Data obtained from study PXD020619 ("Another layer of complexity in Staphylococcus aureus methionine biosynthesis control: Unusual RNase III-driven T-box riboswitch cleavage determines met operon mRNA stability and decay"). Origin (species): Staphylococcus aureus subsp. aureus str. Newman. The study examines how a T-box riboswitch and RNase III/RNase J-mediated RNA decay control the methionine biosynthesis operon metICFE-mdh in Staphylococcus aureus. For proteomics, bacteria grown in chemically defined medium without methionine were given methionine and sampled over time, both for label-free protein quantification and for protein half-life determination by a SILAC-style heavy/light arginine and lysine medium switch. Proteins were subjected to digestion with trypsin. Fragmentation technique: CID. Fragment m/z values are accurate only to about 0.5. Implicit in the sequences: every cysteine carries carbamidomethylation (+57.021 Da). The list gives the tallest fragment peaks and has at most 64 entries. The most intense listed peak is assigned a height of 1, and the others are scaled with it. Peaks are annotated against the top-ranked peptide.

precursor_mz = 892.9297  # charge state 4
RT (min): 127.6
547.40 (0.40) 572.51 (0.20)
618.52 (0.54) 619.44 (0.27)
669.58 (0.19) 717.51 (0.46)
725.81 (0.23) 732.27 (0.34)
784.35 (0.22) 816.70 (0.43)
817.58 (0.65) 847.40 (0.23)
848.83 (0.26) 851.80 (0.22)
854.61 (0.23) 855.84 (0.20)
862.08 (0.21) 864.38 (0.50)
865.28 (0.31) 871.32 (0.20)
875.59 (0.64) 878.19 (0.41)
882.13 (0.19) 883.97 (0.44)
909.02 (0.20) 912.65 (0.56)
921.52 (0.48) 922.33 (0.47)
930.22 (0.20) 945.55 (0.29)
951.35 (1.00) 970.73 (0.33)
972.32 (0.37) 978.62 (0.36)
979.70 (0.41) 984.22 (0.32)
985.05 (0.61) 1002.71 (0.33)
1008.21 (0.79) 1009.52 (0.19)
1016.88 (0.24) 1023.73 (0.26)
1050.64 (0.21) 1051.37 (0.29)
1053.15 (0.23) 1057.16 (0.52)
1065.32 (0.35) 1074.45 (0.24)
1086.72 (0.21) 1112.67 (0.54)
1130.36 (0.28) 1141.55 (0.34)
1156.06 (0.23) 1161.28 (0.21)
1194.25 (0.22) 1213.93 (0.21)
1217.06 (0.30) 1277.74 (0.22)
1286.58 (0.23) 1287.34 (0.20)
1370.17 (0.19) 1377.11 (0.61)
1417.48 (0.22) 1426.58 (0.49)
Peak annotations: y5 (547.40); y6 (618.52); y6 isotope (619.44); b12 2+ (669.58); y7 (717.51); y8 (816.70); y16 2+ (864.38); b16 2+ (921.52); b25 3+ (951.35); b17 2+ (972.32); y9 (979.70); y19-H2O 2+ or b28 3+ (1050.64); b19 2+ (1065.32); b29 3+ (1074.45); b30 3+ (1112.67); b21 2+ (1194.25); b24 2+ (1377.11); b25-H2O 2+ (1417.48); b25 2+ (1426.58)
Peptide: KVDLDTHAITDQIDYLTADEEDSYVVAQANSK picked at isotope +1 [medium, 70%]; or KVDLDTHAITDQ[+0.9840]IDYLTADEEDSYVVAQANSK [very low, 10%]; or another sequence or form [very low, 20%]
Neutral mass: 3567.690 Da (M+1 peak)